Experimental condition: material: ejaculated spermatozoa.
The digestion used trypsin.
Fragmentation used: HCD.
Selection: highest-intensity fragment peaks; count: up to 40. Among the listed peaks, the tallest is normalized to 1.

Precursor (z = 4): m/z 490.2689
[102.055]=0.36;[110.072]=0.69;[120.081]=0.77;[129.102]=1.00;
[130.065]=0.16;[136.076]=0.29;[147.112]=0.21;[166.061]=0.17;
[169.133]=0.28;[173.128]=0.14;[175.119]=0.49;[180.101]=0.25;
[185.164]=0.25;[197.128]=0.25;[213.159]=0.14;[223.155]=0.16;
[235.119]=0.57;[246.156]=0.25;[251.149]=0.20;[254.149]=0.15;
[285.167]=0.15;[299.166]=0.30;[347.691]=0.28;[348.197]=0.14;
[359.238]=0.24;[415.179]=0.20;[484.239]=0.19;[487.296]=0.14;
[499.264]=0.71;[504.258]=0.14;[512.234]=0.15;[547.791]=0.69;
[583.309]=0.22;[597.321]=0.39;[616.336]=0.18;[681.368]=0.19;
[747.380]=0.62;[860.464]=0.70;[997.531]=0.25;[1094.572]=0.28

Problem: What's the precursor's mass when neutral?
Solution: 1957.046 Da, from (m/z − 1.00728) × 4.

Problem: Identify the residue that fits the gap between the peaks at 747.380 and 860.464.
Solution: Gap 113.084: leucine or isoleucine (L/I), residue mass 113.084.

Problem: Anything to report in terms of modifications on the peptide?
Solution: No, none.

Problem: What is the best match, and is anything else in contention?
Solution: IKEEPPVAPHLMEQLAR, 0.98

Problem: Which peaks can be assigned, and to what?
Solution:
* 102.055 = imm E
* 110.072 = imm H
* 169.133 = internal-PV-CO
* 175.119 = y1
* 197.128 = internal-PV
* 223.155 = internal-HL-CO
* 235.119 = internal-PH
* 246.156 = y2
* 251.149 = internal-HL
* 299.166 = b5++
* 347.691 = b6++
* 359.238 = y3
* 484.239 = internal-KEEP
* 487.296 = y4
* 499.264 = y8++
* 547.791 = y9++
* 583.309 = y10++
* 597.321 = b5
* 616.336 = y5
* 681.368 = y12++
* 747.380 = y6
* 860.464 = y7
* 997.531 = y8
* 1094.572 = y9